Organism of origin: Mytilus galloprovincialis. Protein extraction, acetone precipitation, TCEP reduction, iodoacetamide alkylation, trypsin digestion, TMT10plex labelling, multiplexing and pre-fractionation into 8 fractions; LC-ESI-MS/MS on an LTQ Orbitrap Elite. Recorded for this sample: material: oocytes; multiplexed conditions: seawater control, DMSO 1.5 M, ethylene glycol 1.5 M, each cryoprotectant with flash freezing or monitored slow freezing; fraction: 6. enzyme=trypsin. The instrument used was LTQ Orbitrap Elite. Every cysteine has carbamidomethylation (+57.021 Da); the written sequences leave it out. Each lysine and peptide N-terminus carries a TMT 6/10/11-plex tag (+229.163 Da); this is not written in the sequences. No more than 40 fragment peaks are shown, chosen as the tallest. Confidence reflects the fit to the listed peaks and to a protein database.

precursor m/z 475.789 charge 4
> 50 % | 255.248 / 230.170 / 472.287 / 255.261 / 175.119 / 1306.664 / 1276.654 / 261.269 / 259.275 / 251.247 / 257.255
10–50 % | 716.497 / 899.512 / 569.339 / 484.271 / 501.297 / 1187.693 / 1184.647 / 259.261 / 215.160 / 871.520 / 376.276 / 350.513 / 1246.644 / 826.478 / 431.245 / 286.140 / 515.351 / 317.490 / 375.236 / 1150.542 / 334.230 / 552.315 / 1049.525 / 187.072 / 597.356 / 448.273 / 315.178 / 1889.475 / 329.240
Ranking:
  RDIVGEVADAIRK: 0.90
Modified residues: only the fixed ones
Calculated mass: 1899.1307 Da
Share of listed intensity explained: 30%
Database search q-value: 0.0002
Organism: Mytilus galloprovincialis
Measured neutral mass: 1899.127 Da
Order not shown by the fragments: R1-D2, I3-V4, G5-E6, V7-D9, A10-R12
Peaks accounted for: 376.276 = y1 | 716.497 = y4 | 1187.693 = y9 | 501.297 = b2 | 899.512 = b6 | 1184.647 = b9 | 515.351 = y2-NH3 | 484.271 = b2-NH3 | 597.356 = b3-NH3 | 871.520 = a6 | 286.140 = internal VGE | 230.170 = intact tag